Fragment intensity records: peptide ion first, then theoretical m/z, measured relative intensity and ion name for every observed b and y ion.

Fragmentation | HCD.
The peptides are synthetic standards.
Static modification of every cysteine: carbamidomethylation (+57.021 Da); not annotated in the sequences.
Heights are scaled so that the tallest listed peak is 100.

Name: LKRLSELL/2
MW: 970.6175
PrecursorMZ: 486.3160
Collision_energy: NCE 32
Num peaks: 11
132.10 40 y1
242.19 5 b2
245.19 15 y2
364.23 22 b6^2+
420.77 36 b7^2+
511.37 6 b4
598.40 8 b5
727.45 100 b6
730.45 11 y6
840.53 41 b7
858.54 12 y7

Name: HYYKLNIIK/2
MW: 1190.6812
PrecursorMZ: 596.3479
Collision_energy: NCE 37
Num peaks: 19
147.11 45 y1
260.20 31 y2
301.13 100 b2
353.19 3 b5^2+
373.28 6 y3
410.21 13 b6^2+
464.19 24 b3
466.75 16 b7^2+
487.32 13 y4
523.30 5 b8^2+
592.29 10 b4
600.41 14 y5
705.37 14 b5
728.50 12 y6
819.41 21 b6
891.57 26 y7
932.50 13 b7
1045.58 2 b8
1054.63 12 y8

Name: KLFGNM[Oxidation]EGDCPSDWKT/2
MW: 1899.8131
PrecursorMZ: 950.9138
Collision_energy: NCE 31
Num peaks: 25
242.19 15 b2
248.16 100 y2
389.25 22 b3
434.24 76 y3
446.28 7 b4
549.27 15 y4
560.32 4 b5
584.74 4 b10^2+
636.30 9 y5
707.35 7 b6
733.35 54 y6
827.34 7 b14^2+
830.32 15 y14^2+
836.40 20 b7
891.38 4 b15^2+
893.38 52 y7
1008.45 67 b9
1065.43 22 y9
1168.48 46 b10
1194.47 13 y10
1352.56 11 b12
1467.59 80 b13
1512.57 9 y13
1653.67 17 b14
1659.64 9 y14

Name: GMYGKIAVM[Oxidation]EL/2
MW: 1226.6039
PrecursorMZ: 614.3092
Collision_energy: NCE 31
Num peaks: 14
132.10 43 y1
189.07 65 b2
261.14 18 y2
352.13 23 b3
408.18 75 y3
507.25 17 y4
537.25 18 b5
650.33 47 b6
721.37 65 b7
820.44 100 b8
876.49 80 y8
967.47 25 b9
1039.55 87 y9
1096.52 20 b10

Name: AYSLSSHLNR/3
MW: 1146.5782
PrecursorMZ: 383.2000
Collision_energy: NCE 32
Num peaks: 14
175.12 16 y1
235.11 9 b2
270.16 33 y4^2+
289.16 16 y2
313.67 16 y5^2+
357.19 32 y6^2+
402.25 34 y3
413.73 12 y7^2+
457.25 12 y8^2+
539.30 25 y4
626.34 30 y5
713.37 100 y6
826.45 9 y7
913.48 6 y8

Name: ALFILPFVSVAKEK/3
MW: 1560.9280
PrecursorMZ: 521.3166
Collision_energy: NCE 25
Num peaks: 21
147.11 2 y1
185.13 37 b2
276.16 2 y2
331.20 2 y6^2+
332.20 14 b3
404.25 2 y3
445.28 5 b4
454.27 2 y8^2+
475.29 5 y4
502.79 90 y9^2+
558.36 3 b5
559.33 79 y10^2+
574.36 2 y5
615.88 35 y11^2+
661.39 13 y6
689.41 100 y12^2+
745.95 2 y13^2+
760.46 7 y7
907.52 5 y8
1004.58 47 y9
1117.66 6 y10

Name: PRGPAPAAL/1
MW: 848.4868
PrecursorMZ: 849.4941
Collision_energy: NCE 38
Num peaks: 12
203.14 8 y2
254.16 100 b2
274.18 10 y3
311.18 19 b3
371.23 98 y4
442.27 12 y5
479.27 18 b5
576.33 11 b6
596.34 23 y7
647.36 11 b7
718.40 21 b8
752.44 16 y8

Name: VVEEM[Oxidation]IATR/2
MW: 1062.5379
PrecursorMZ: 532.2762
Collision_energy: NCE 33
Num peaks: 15
175.12 10 y1
199.14 33 b2
276.17 9 y2
304.17 2 y5^2+
328.19 5 b3
347.20 24 y3
368.69 2 y6^2+
433.21 1 y7^2+
457.23 2 b4
460.29 19 y4
482.74 3 y8^2+
607.32 15 y5
736.37 28 y6
865.41 100 y7
964.48 13 y8

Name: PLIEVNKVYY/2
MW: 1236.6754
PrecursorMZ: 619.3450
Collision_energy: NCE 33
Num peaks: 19
182.08 45 y1
211.14 100 b2
324.23 13 b3
345.14 36 y2
397.74 2 b7^2+
447.28 5 b8^2+
453.27 27 b4
528.81 4 b9^2+
552.34 26 b5
572.31 7 y4
666.38 16 b6
686.35 11 y5
785.42 9 y6
794.48 19 b7
893.55 20 b8
914.46 19 y7
1027.55 19 y8
1056.61 7 b9
1140.63 6 y9

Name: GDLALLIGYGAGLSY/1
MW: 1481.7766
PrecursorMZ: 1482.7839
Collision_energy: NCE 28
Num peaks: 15
357.18 15 b4
470.26 40 b5
583.34 100 b6
696.43 54 b7
730.34 25 y7
753.45 28 b8
787.36 57 y8
900.45 44 y9
916.51 44 b9
973.54 17 b10
1013.53 21 y10
1044.57 27 b11
1101.59 41 b12
1214.68 20 b13
1301.71 19 b14

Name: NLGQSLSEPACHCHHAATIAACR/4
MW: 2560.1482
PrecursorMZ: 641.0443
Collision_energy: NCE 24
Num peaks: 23
228.13 24 b2
285.16 3 b3
413.21 2 b4
477.22 2 y4
485.75 2 y9^2+
500.25 1 b5
578.26 8 y15^3+
621.27 2 y16^3+
650.28 12 y17^3+
687.98 10 y18^3+
691.36 1 y6
716.99 33 y19^3+
759.67 9 y20^3+
762.39 2 y7
778.68 100 y21^3+
782.84 2 y13^2+
816.38 1 y22^3+
833.43 2 y8
866.88 17 y15^2+
931.40 2 y16^2+
974.92 8 y17^2+
1031.46 1 y18^2+
1074.98 4 y19^2+